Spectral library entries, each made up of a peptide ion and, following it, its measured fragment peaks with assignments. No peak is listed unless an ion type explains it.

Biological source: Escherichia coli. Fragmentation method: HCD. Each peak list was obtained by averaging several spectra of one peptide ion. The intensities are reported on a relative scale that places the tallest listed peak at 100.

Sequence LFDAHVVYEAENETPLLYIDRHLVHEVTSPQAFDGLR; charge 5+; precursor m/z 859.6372
101.071 18 Q immonium
102.055 42 E immonium
110.071 84 H immonium
120.081 90 F immonium
136.075 97 Y immonium
143.117 11 int(GL-CO)
171.112 12 int(GL)
175.118 32 y1
183.149 36 int(PL-CO)
185.092 10 int(SP)
201.123 10 int(VT)
211.143 36 int(PL)
226.118 17 int(PQ)
233.164 23 a2
267.108 17 int(HE)
293.112 12 int(YE)
324.129 18 int(DAH)
324.227 11 int(PLL)
345.223 100 y3
423.198 15 int(DAHV)
460.250 15 y4
556.286 20 a5
584.281 36 b5
607.318 21 y5
655.355 15 a6
678.355 36 y6
683.349 50 b6
782.418 41 b7
806.414 10 y7
945.480 16 b8
981.514 12 y17^2
990.497 20 y9
1074.522 21 b9
1091.545 33 y10
1145.558 11 b10
1177.103 12 y20^2
1190.613 21 y11
1319.655 13 y12
1338.714 11 y23^2
Probability correct: 99%

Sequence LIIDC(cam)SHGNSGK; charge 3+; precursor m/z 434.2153
110.072 10 H immonium
129.102 15 y1-H2O
130.086 7 y1-NH3
133.043 10 C(cam) immonium
147.113 10 y1
186.124 2 y2-H2O
195.087 1 int(HG)
199.180 100 a2
201.123 9 int(ID-CO)
204.134 8 y2
225.098 1 int(SH)
227.175 17 b2
229.118 10 int(ID)
248.070 3 int(C(cam)S)
276.064 3 int(DC(cam))
291.166 6 y3
300.148 2 y6^2
343.664 2 y7^2
389.148 3 int(IDC(cam))
405.209 4 y4
415.166 2 y8-NH3^2
423.679 9 y8^2
462.230 20 y5
481.193 15 y9^2
500.155 2 int(DC(cam)SH)
537.734 11 y10^2
581.279 1 y6-H2O
599.289 14 y6
686.321 16 y7
828.340 1 y8-H2O
829.328 2 y8-NH3
846.351 12 y8
943.367 2 y9-H2O
944.356 4 y9-NH3
961.378 25 y9
Probability correct: 99%

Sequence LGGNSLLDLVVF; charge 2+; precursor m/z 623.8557
120.081 100 F immonium
166.087 94 y1
171.113 8 b2
265.155 58 y2
328.188 14 int(DLV)
342.179 8 b4
411.199 7 b5-H2O
429.210 11 b5
524.282 9 b6-H2O
525.267 11 b6-NH3
638.353 7 b7-NH3
752.394 11 b8-H2O
753.380 20 b8-NH3
770.406 51 b8
865.480 10 b9-H2O
866.464 16 b9-NH3
883.489 16 b9
Probability correct: 99%

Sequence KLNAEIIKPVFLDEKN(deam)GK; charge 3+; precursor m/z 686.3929
147.113 12 y1
169.134 69 int(PV-CO)
186.087 12 int(NA)
186.123 12 y2-H2O
197.129 30 int(PV)
204.134 100 y2
227.176 10 int(II)
242.186 23 b2
243.133 6 int(EI)
315.130 28 int(NAE)
319.161 72 y3
320.161 5 y3 M+1
325.225 7 int(KPV)
344.196 9 int(PVF)
427.265 8 b4
447.254 6 y4
539.279 7 b5-NH3
556.308 26 b5
558.292 6 y5-H2O
576.301 25 y5
652.373 9 b6-NH3
669.393 53 b6
691.330 8 y6
701.341 6 int(PVFLDE)
782.477 50 b7
804.409 21 y7
910.562 10 b8
951.483 31 y8
1050.560 6 y9
1147.600 61 y10
1275.694 7 y11
Probability correct: 99%

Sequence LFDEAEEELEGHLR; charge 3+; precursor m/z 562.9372
102.055 13 E immonium
110.072 4 H immonium
120.081 100 F immonium
175.119 21 y1
217.081 19 int(DE-CO)
233.165 74 a2
235.107 6 int(FD-CO)
241.081 8 int(EE-H2O)
245.077 45 int(DE)
259.092 9 int(EE)
261.159 13 b2
263.103 15 int(FD)
288.203 13 y2
316.114 21 int(DEA)
370.125 3 int(EEE-H2O)
376.186 6 b3
388.135 4 int(EEE)
392.144 7 int(FDE)
425.261 8 y3
445.156 7 int(DEAE)
463.181 4 int(FDEA)
482.283 44 y4
482.746 6 y8-H2O^2
483.293 9 y4 M+1
491.751 4 y8^2
547.269 6 y9-H2O^2
556.272 4 y9^2
591.791 11 y10^2
593.312 3 y5-H2O
611.326 39 y5
647.306 4 y11-H2O^2
656.316 3 y11^2
713.825 8 y12^2
724.409 31 y6
787.360 3 y13^2
835.448 4 y7-H2O
853.452 26 y7
964.483 5 y8-H2O
982.494 32 y8
1093.527 4 y9-H2O
1111.537 21 y9
1182.575 11 y10
Probability correct: 99%